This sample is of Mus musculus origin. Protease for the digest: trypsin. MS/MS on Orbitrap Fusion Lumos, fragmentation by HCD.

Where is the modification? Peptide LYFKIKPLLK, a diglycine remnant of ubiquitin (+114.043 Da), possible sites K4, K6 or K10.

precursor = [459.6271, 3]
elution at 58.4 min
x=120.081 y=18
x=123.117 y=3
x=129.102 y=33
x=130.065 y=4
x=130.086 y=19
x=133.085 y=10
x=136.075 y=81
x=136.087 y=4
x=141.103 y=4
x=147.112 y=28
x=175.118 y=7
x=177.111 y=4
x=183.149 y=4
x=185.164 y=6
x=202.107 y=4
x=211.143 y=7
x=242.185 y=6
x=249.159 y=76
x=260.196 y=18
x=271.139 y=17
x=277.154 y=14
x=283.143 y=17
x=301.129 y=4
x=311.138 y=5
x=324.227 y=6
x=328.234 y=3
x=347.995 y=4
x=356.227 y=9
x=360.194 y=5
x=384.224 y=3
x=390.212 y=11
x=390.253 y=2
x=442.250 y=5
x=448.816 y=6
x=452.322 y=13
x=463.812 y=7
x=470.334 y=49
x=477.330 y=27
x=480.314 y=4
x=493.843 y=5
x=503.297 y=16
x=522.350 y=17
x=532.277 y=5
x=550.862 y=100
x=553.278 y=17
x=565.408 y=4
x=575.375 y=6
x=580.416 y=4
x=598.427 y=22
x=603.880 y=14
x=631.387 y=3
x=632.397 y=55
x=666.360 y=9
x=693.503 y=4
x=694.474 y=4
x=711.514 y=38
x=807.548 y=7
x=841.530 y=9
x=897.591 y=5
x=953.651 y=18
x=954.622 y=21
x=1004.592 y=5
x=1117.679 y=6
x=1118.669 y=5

Judged by y5 at 598.427, b4 at 666.360 and y6 at 711.514, the fit is to K4 and not to K6. Supporting ion data: y1 at 147.112, y4 at 470.334 and y6 at 711.514. Fit: K4, not K10. It sits on K4: LYFK[+114.0429]IKPLLK.

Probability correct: 99%
Peaks accounted for:
  120.08 Imm-F
  129.10 y1-H2O
  130.09 y1-NH3
  136.08 Imm-Y
  147.11 y1
  183.15 internal-PL-CO
  211.14 internal-PL
  242.19 y2-H2O
  249.16 a2
  260.20 y2
  277.15 b2
  283.14 internal-YF-CO
  311.14 internal-YF
  324.23 internal-PLL
  328.23 internal-K[+114.0429]I-CO
  356.23 internal-K[+114.0429]I
  390.21 internal-FK[+114.0429]
  452.32 y4-H2O
  470.33 y4
  477.33 y7(2+)
  503.30 internal-FK[+114.0429]I
  550.86 y8(2+)
  553.28 internal-YFK[+114.0429]
  598.43 y5
  632.40 y9(2+)
  666.36 b4
  711.51 y6
  953.65 y7
  1004.59 b7
  1117.68 b8